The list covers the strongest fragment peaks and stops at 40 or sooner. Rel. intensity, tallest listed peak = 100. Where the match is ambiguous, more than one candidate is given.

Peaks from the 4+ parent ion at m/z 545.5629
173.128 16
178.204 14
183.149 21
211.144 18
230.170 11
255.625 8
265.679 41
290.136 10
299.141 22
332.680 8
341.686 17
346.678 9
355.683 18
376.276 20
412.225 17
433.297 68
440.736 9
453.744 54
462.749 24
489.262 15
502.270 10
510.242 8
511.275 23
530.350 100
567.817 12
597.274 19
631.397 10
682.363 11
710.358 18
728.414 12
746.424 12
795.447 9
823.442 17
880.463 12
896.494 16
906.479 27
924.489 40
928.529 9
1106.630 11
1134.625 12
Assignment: RESHSILTPLVSLDTPGK[+229.1629]
Estimated probability: 0.99
Modified residues: a TMT 6/10/11-plex tag on K18; Molecular formula: C93[13C]4H164N25[15N]O30; Calculated monoisotopic mass: 2178.2211 Da; Precursor error: +0.6 ppm; Species: Mus musculus; Observed mass: 2178.222 Da; Stretches of unproven order: R1-H4, V11-L13
Assigned peaks:
  183.15 internal-PL-CO
  211.14 internal-PL
  230.17 cleaved tag
  255.63 b4++
  265.68 y3++
  290.14 b5-H2O++
  299.14 b5++
  346.68 b6-H2O++
  355.68 b6++
  376.28 y1
  412.23 b7++
  433.30 y2
  453.74 b8-H2O++
  462.75 b8++
  502.27 b9-H2O++
  510.24 b4
  511.28 b9++
  530.35 y3
  567.82 b10++
  597.27 b5
  631.40 y4
  682.36 a6
  710.36 b6
  728.41 y5-H2O
  746.42 y5
  795.45 a7
  823.44 b7
  896.49 a8
  906.48 b8-H2O
  924.49 b8
  928.53 y7-H2O
  1106.63 a10
  1134.63 b10

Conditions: Species: Mus musculus. Conditions of this sample: run type: fraction series; material: liver; genotype: Hlcs floxed; time: 24 h fasted; tmt mix: eGFP-injected control and iCre-injected Hlcs liver knockout; fraction: 3. Protease used: trypsin. Mass spectrometer: Orbitrap Fusion Lumos. Fragmentation method: HCD.